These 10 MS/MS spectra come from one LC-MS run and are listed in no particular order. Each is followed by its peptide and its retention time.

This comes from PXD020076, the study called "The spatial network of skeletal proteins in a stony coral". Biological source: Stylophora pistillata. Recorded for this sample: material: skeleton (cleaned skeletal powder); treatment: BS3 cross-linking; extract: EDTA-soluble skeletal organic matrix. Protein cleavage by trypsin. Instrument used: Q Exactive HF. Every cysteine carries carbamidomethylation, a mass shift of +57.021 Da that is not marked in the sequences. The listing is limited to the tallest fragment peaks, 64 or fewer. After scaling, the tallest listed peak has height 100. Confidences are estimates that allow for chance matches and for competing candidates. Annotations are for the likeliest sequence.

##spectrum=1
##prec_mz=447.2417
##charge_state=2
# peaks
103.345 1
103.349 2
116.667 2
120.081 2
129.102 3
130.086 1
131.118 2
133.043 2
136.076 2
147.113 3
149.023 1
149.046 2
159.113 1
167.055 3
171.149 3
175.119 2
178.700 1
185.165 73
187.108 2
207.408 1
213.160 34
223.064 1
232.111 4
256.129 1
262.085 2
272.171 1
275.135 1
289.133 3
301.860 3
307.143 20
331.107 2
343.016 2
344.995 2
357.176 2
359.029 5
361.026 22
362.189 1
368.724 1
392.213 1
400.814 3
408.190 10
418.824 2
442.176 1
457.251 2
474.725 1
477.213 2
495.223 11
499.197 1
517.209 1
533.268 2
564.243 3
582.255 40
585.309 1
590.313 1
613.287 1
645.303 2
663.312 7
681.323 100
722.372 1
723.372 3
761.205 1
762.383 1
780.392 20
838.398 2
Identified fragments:
| m/z | ion |
|---|---|
| 147.113 | y1 +K |
| 307.143 | y2 +C |
| 408.190 | y3 +T |
| 495.223 | y4 +S |
| 582.255 | y5 +S |
| 681.323 | y6 +V |
| 780.392 | y7 +V |
| 213.160 | b2 +IV |
| 129.102 | y1-H2O |
| 130.086 | y1-NH3 |
| 289.133 | y2-H2O |
| 477.213 | y4-H2O |
| 564.243 | y5-H2O |
| 663.312 | y6-H2O |
| 762.383 | y7-H2O |
| 185.165 | a2 |
| 159.113 | int. VS-CO |
| 187.108 | int. VS |
| 262.085 | int. TC |
| 133.043 | immonium C(cam) |
Possible sequences:
1) IVVSSTCK (99%)
Retention time: 26.3 min

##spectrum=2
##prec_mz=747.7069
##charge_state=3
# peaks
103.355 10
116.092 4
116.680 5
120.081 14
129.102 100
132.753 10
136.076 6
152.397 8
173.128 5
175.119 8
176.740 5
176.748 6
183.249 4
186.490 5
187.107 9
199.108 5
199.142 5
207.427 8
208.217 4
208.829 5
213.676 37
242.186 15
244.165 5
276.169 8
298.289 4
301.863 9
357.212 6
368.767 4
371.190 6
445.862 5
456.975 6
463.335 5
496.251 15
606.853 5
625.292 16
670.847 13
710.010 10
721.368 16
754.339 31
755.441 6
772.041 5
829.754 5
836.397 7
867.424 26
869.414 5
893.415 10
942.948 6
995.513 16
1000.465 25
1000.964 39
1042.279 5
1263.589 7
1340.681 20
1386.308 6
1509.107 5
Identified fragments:
| m/z | ion |
|---|---|
| 175.119 | y1 +R |
| 496.251 | y4 +YSA |
| 625.292 | y5 +E |
| 754.339 | y6 +E |
| 867.424 | y7 +L |
| 995.513 | y8 +K |
| 1340.681 | y11 +PTF |
| 670.847 | y11++ |
| 721.368 | y12++ +T |
| 836.397 | y14++ +DD |
| 893.415 | y15++ +N |
| 942.948 | y16++ +V |
| 1000.465 | y17++ +D |
| 710.010 | y18+++ +K |
| 242.186 | b2 +LK |
| 357.212 | b3 +D |
| 120.081 | immonium F |
| 136.076 | immonium Y |
| 1000.964 | y17++ 13C |
Possible sequences:
1) LKDVNDDTPTFKLEEYSAR (99%)
Retention time: 69.4 min

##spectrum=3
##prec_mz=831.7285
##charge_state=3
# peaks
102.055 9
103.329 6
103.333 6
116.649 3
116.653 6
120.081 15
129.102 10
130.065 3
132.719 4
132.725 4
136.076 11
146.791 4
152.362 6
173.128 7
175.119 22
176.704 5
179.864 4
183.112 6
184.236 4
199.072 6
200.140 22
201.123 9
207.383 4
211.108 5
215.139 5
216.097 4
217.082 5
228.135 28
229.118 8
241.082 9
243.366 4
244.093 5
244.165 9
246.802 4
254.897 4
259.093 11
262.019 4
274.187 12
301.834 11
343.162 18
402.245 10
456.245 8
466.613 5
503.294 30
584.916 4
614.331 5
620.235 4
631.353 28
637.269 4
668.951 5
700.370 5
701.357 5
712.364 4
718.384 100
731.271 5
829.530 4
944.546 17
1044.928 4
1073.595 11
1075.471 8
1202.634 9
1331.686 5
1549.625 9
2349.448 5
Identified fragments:
| m/z | ion |
|---|---|
| 175.119 | y1 +R |
| 274.187 | y2 +V |
| 402.245 | y3 +Q |
| 503.294 | y4 +T |
| 631.353 | y5 +Q |
| 718.384 | y6 +S |
| 944.546 | y8 +IL |
| 1073.595 | y9 +E |
| 1202.634 | y10 +E |
| 1331.686 | y11 +E |
| 228.135 | b2 +NL |
| 343.162 | b3 +D |
| 456.245 | b4 +L |
| 1075.471 | b10 |
| 1549.625 | b14 |
| 614.331 | y5-NH3 |
| 700.370 | y6-H2O |
| 701.357 | y6-NH3 |
| 211.108 | b2-NH3 |
| 200.140 | a2 |
| 173.128 | int. LS-CO |
| 183.112 | int. LS-H2O |
| 199.072 | int. SE-H2O |
| 201.123 | int. LS |
| 216.097 | int. QS |
| 217.082 | int. SE |
| 229.118 | int. LD |
| 241.082 | int. EE-H2O |
| 244.093 | int. DQ |
| 259.093 | int. EE |
| 102.055 | immonium E |
| 120.081 | immonium F |
Possible sequences:
1) NLDLGDGFDQSEEEILSQTQVR (99%)
Retention time: 97.2 min

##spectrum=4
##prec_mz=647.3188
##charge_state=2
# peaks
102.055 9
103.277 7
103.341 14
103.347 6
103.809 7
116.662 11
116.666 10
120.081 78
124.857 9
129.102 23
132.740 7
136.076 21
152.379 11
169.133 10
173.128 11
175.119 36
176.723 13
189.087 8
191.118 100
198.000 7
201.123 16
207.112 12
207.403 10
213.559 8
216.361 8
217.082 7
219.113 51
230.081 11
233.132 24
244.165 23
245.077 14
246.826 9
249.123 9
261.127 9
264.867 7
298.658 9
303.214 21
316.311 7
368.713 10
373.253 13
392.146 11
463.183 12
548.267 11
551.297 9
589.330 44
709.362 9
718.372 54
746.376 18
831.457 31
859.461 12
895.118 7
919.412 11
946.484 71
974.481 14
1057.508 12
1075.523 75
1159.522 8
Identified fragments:
| m/z | ion |
|---|---|
| 175.119 | y1 +R |
| 373.253 | y3 +VV |
| 589.330 | y5 +SE |
| 718.372 | y6 +E |
| 831.457 | y7 +L |
| 946.484 | y8 +D |
| 1075.523 | y9 +E |
| 219.113 | b2 +AF |
| 463.183 | b4 +ED |
| 1057.508 | y9-H2O |
| 191.118 | a2 |
| 189.087 | int. ES-CO |
| 217.082 | int. ES |
| 245.077 | int. ED |
| 392.146 | int. FED |
| 102.055 | immonium E |
| 120.081 | immonium F |
Possible sequences:
1) AFEDLESEVVR (99%)
Retention time: 74.2 min

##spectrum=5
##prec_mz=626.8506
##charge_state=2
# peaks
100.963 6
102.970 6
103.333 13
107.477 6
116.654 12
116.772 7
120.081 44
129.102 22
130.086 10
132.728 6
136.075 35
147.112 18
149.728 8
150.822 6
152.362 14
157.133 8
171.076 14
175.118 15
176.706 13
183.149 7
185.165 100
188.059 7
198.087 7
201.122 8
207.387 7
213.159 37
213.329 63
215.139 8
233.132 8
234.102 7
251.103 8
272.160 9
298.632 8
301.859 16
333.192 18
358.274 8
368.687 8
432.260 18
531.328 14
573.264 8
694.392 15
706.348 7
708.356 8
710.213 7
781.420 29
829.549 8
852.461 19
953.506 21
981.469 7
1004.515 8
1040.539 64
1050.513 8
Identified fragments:
| m/z | ion |
|---|---|
| 147.112 | y1 +K |
| 333.192 | y2 +W |
| 432.260 | y3 +V |
| 531.328 | y4 +V |
| 694.392 | y5 +Y |
| 781.420 | y6 +S |
| 852.461 | y7 +A |
| 953.506 | y8 +T |
| 1040.539 | y9 +S |
| 213.159 | b2 +VL |
| 129.102 | y1-H2O |
| 130.086 | y1-NH3 |
| 185.165 | a2 |
| 201.122 | int. LS |
| 251.103 | int. SY |
| 136.075 | immonium Y |
Possible sequences:
1) VLSTASYVVWK (99%)
Retention time: 80.4 min

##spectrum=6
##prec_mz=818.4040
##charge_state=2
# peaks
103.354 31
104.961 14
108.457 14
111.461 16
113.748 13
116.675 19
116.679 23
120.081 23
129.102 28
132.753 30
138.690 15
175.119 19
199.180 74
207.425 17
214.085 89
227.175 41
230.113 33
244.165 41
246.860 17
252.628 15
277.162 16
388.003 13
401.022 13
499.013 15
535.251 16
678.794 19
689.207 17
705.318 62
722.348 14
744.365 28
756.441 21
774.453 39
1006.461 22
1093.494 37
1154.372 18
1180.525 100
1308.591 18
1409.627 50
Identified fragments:
| m/z | ion |
|---|---|
| 244.165 | y2 +PK |
| 744.365 | y6 |
| 1006.461 | y8 +FD |
| 1093.494 | y9 +S |
| 1180.525 | y10 +S |
| 1308.591 | y11 +Q |
| 1409.627 | y12 +T |
| 705.318 | y12++ |
| 227.175 | b2 +LI |
| 129.102 | y1-H2O |
| 199.180 | a2 |
| 230.113 | int. TQ |
| 120.081 | immonium F |
Possible sequences:
1) LITQSSFDHFDTPK (99%)
Retention time: 67.8 min

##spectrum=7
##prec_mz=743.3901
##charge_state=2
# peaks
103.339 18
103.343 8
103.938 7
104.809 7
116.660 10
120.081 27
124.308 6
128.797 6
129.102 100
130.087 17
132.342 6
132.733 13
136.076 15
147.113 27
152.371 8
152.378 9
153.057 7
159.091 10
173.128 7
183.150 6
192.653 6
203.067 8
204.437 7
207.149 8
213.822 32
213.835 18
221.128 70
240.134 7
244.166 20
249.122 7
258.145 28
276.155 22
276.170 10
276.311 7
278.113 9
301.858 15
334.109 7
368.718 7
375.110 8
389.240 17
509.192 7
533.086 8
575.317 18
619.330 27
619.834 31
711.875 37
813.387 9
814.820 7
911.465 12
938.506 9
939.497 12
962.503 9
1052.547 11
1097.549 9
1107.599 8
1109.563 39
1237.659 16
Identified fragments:
| m/z | ion |
|---|---|
| 147.113 | y1 +K |
| 276.155 | y2 +E |
| 389.240 | y3 +L |
| 575.317 | y4 +W |
| 938.506 | y7 +SYL |
| 1052.547 | y8 +N |
| 1109.563 | y9 +G |
| 1237.659 | y10 +K |
| 619.330 | y10++ |
| 249.122 | b2 +TF |
| 911.465 | b8 |
| 1097.549 | b9 +W |
| 129.102 | y1-H2O |
| 130.087 | y1-NH3 |
| 258.145 | y2-H2O |
| 221.128 | a2 |
| 276.170 | int. FK |
| 120.081 | immonium F |
| 136.076 | immonium Y |
| 159.091 | immonium W |
| 619.834 | y10++ 13C |
Possible sequences:
1) TFKGNSYLWLEK (99%)
Retention time: 77.1 min

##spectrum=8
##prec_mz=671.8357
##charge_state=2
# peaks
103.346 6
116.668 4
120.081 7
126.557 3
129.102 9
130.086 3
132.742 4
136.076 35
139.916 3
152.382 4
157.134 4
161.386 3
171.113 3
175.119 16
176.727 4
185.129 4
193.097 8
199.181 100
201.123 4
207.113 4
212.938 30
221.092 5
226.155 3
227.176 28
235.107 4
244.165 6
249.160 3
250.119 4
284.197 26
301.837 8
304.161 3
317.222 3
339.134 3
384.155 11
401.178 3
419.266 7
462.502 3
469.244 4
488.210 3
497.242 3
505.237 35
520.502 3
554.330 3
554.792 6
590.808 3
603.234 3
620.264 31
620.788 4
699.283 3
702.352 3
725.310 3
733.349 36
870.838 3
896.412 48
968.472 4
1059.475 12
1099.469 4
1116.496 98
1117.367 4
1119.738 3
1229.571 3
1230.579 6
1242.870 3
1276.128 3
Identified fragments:
| m/z | ion |
|---|---|
| 175.119 | y1 +R |
| 304.161 | y2 +E |
| 505.237 | y4 +SN |
| 620.264 | y5 +D |
| 733.349 | y6 +I |
| 896.412 | y7 +Y |
| 1059.475 | y8 +Y |
| 1116.496 | y9 +G |
| 1229.571 | y10 +I |
| 227.176 | b2 +LI |
| 284.197 | b3 +G |
| 401.178 | y3-NH3 |
| 488.210 | y4-NH3 |
| 603.234 | y5-NH3 |
| 1099.469 | y9-NH3 |
| 199.181 | a2 |
| 171.113 | int. IG |
| 193.097 | int. GY-CO |
| 221.092 | int. GY |
| 384.155 | int. GYY |
| 497.242 | int. IGYY |
| 136.076 | immonium Y |
Possible sequences:
1) LIGYYIDSNER (99%)
Retention time: 64.0 min

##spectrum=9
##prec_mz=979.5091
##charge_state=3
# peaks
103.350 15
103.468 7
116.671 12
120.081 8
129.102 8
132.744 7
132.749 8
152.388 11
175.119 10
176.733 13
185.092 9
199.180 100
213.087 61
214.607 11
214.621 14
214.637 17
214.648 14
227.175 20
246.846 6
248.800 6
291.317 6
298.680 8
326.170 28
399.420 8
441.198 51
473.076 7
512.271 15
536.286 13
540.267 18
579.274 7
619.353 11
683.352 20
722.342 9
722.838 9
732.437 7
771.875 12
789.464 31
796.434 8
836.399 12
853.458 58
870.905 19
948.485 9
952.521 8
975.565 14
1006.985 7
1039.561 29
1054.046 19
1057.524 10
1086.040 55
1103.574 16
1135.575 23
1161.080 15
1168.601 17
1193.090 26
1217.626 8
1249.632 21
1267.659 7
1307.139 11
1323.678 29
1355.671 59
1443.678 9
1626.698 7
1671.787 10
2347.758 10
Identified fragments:
| m/z | ion |
|---|---|
| 175.119 | y1 +R |
| 536.286 | y4 +TLM(ox) |
| 683.352 | y5 +F |
| 796.434 | y6 +L |
| 853.458 | y7 +G |
| 952.521 | y8 +V |
| 1039.561 | y9 +S |
| 1168.601 | y10 +E |
| 1267.659 | y11 +V |
| 948.485 | y16++ |
| 1057.524 | y18++ +FA |
| 1086.040 | y19++ +G |
| 1135.575 | y20++ +V |
| 1193.090 | y21++ +D |
| 1249.632 | y22++ +I |
| 1307.139 | y23++ +D |
| 1355.671 | y24++ +P |
| 227.175 | b2 +II |
| 619.353 | y5-CH4SO |
| 732.437 | y6-CH4SO |
| 789.464 | y7-CH4SO |
| 975.565 | y9-CH4SO |
| 1054.046 | y19-CH4SO++ |
| 1103.574 | y20-CH4SO++ |
| 1217.626 | y22-CH4SO++ |
| 1323.678 | y24-CH4SO++ |
| 199.180 | a2 |
| 185.092 | int. PD-CO |
| 213.087 | int. PD |
| 326.170 | int. IPD |
| 441.198 | int. PDID |
| 540.267 | int. PDIDV |
| 120.081 | immonium F |
Possible sequences:
1) IIPDIDVGFAVRDEEVESVGLFTLM(ox)R (99%)
Retention time: 112.5 min

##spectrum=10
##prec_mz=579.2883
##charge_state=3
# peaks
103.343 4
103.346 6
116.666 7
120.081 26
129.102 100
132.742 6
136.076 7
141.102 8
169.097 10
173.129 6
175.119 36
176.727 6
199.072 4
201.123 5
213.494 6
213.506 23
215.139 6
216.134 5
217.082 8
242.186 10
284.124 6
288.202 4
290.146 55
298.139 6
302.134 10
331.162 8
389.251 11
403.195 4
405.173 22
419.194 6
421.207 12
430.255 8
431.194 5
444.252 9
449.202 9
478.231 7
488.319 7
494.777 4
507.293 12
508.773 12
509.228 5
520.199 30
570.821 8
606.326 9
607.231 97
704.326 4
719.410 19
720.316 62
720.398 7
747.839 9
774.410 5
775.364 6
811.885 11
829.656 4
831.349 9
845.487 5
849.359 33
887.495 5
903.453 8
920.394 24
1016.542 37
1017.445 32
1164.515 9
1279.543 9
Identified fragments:
| m/z | ion |
|---|---|
| 175.119 | y1 +R |
| 290.146 | y2 +D |
| 405.173 | y3 +D |
| 520.199 | y4 +D |
| 607.231 | y5 +S |
| 720.316 | y6 +I |
| 849.359 | y7 +E |
| 920.394 | y8 +A |
| 1017.445 | y9 +P |
| 509.228 | y9++ |
| 1164.515 | y10 +F |
| 1279.543 | y11 +D |
| 704.326 | y12++ +K |
| 747.839 | y13++ +S |
| 811.885 | y14++ +K |
| 242.186 | b2 +IK |
| 719.410 | b6 |
| 887.495 | b8 +PA |
| 444.252 | b8++ |
| 1016.542 | b9 +E |
| 508.773 | b9++ |
| 831.349 | y7-H2O |
| 141.102 | int. PA-CO |
| 169.097 | int. PA |
| 173.129 | int. IS-CO |
| 201.123 | int. IS |
| 216.134 | int. KS |
| 298.139 | int. PAE |
| 331.162 | int. SKD |
| 431.194 | int. DFPA |
| 478.231 | int. SKDF |
| 120.081 | immonium F |
Possible sequences:
1) IKSKDFPAEISDDDR (99%)
Retention time: 48.9 min